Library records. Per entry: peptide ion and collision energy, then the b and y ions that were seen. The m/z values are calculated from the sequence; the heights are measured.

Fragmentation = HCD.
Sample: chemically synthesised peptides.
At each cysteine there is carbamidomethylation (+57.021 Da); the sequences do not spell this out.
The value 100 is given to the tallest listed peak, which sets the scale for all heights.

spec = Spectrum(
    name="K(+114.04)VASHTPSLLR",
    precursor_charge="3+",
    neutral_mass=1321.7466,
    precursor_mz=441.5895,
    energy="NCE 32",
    x=[175.119,288.203,293.190,319.174,342.214,343.713,369.698,401.287,412.243,413.251,455.759,488.319,491.277,500.283,540.812,585.372,637.342,686.420,738.389,823.478,910.510,981.548],
    rel=[9,2,20,11,2,2,4,4,5,2,3,18,11,3,8,100,5,18,1,3,3,5],
    ion=["y1","y2","y5^2","b5^2","b2","y6^2","b6^2","y3","y7^2","b3","y8^2","y4","y9^2","b4","y10^2","y5","b5","y6","b6","y7","y8","y9"]
)

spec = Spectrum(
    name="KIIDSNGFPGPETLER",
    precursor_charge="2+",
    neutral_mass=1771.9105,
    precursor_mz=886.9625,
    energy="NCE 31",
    x=[175.119,242.186,304.162,355.270,417.246,470.297,518.293,557.329,728.394,744.389,801.410,875.462,898.463,1029.536,1045.531,1102.553,1216.596,1303.628,1418.655,1531.739,1644.823],
    rel=[15,5,2,7,3,7,7,2,3,6,10,12,100,2,8,19,10,24,25,23,6],
    ion=["y1","b2","y2","b3","y3","b4","y4","b5","b7","y6","y7","b8","y8","b10","y9","y10","y11","y12","y13","y14","y15"]
)

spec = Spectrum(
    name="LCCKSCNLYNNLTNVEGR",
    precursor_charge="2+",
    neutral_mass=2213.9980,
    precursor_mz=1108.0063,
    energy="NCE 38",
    x=[175.119,232.140,274.122,361.183,434.153,460.251,562.248,574.294,649.280,675.342,788.426,809.310,891.434,902.469,923.353,971.449,992.440,1016.512,1036.437,1179.575,1292.659,1406.702,1566.733,1653.765],
    rel=[27,89,62,55,25,23,9,45,23,68,41,10,7,49,11,3,2,84,7,100,35,27,26,31],
    ion=["y1","y2","b2","y3","b3","y4","b4","y5","b5","y6","y7","b6","y15^2","y8","b7","y16^2","b16^2","y9","b8","y10","y11","y12","y13","y14"]
)

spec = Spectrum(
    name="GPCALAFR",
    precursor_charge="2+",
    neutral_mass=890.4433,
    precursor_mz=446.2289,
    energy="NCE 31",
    x=[155.081,175.119,315.112,322.187,369.192,386.149,393.224,417.718,506.309,577.346,737.376],
    rel=[31,18,28,10,2,6,35,26,57,95,100],
    ion=["b2","y1","b3","y2","y6^2","b4","y3","y7^2","y4","y5","y6"]
)

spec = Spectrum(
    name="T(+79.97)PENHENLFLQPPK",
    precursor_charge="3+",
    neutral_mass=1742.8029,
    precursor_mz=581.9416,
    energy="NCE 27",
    x=[147.113,171.113,244.166,341.218,365.218,469.277,668.854,729.429,733.375,781.902,842.513,956.556],
    rel=[4,2,6,47,3,7,8,30,11,100,6,6],
    ion=["y1","y3^2","y2","y3","y6^2","y4","y11^2","y6","y12^2","y13^2","y7","y8"]
)

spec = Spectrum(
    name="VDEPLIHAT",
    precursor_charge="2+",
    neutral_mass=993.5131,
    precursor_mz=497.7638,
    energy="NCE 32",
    x=[120.066,215.103,326.195,328.162,344.145,441.246,554.330,651.382,780.425,895.452],
    rel=[3,100,18,80,12,23,16,65,9,21],
    ion=["y1","b2","y6^2","y3","b3","y4","y5","y6","y7","y8"]
)